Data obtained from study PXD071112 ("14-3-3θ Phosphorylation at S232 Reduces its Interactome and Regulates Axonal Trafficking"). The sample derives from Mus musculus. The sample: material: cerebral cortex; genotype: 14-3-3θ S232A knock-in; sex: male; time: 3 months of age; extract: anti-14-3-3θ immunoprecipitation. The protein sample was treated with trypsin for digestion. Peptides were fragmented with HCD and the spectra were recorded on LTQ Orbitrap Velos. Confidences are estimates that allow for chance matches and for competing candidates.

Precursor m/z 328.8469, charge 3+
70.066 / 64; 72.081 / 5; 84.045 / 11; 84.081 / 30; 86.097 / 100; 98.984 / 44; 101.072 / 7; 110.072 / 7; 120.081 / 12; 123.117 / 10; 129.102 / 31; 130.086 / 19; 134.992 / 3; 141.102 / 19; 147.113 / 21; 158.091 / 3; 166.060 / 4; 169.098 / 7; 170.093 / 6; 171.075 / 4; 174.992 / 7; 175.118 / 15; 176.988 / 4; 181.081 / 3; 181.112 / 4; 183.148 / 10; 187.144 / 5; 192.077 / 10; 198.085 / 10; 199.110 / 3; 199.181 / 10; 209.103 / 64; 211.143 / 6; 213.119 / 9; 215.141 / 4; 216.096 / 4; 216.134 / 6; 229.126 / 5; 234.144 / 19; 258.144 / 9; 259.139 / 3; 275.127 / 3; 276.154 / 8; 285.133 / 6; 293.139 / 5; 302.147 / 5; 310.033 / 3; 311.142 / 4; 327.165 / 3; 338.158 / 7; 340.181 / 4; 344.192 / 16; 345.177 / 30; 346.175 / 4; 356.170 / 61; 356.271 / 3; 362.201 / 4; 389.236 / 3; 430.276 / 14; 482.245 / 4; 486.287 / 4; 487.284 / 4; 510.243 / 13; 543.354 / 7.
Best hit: AHFPGLQSK
Match confidence: secure
Also possible: nothing close
Mods: none; Chemical formula: C45H69N13O12; Precursor error: +0.0 ppm; Matched intensity: 67%; Backbone bonds with an ion: 6 of 8; Protein: SRC kinase signaling inhibitor 1 (Srcin1, Q9QWI6); Residues: 845-853; Protein's organism: Mus musculus
Fragment ions:
70.066 / 64 <Imm-P>; 72.081 / 5 <?>; 84.045 / 11 <Imm-Q-NH3>; 84.081 / 30 <Imm-K-NH3>; 86.097 / 100 <Imm-L/I>; 98.984 / 44 <?>; 101.072 / 7 <Imm-Q>; 110.072 / 7 <Imm-H>; 120.081 / 12 <Imm-F>; 123.117 / 10 <?>; 129.102 / 31 <y1-H2O>; 130.086 / 19 <y1-NH3>; 134.992 / 3 <?>; 141.102 / 19 <?>; 147.113 / 21 <y1>; 158.091 / 3 <?>; 166.060 / 4 <?>; 169.098 / 7 <?>; 170.093 / 6 <?>; 171.075 / 4 <?>; 174.992 / 7 <?>; 175.118 / 15 <?>; 176.988 / 4 <?>; 181.081 / 3 <?>; 181.112 / 4 <?>; 183.148 / 10 <?>; 187.144 / 5 <?>; 192.077 / 10 <?>; 198.085 / 10 <int. QS-H2O>; 199.110 / 3 <?>; 199.181 / 10 <?>; 209.103 / 64 <b2>; 211.143 / 6 <?>; 213.119 / 9 <?>; 215.141 / 4 <?>; 216.096 / 4 <int. QS>; 216.134 / 6 <y2-H2O>; 229.126 / 5 <?>; 234.144 / 19 <y2>; 258.144 / 9 <y5-NH3++>; 259.139 / 3 <?>; 275.127 / 3 <?>; 276.154 / 8 <?>; 285.133 / 6 <int. HF>; 293.139 / 5 <?>; 302.147 / 5 <int. FPG>; 310.033 / 3 <?>; 311.142 / 4 <?>; 327.165 / 3 <?>; 338.158 / 7 <b3-H2O>; 340.181 / 4 <?>; 344.192 / 16 <y3-H2O>; 345.177 / 30 <y3-NH3>; 346.175 / 4 <?>; 356.170 / 61 <b3>; 356.271 / 3 <?>; 362.201 / 4 <y3>; 389.236 / 3 <?>; 430.276 / 14 <?>; 482.245 / 4 <?>; 486.287 / 4 <?>; 487.284 / 4 <?>; 510.243 / 13 <b5>; 543.354 / 7 <?>.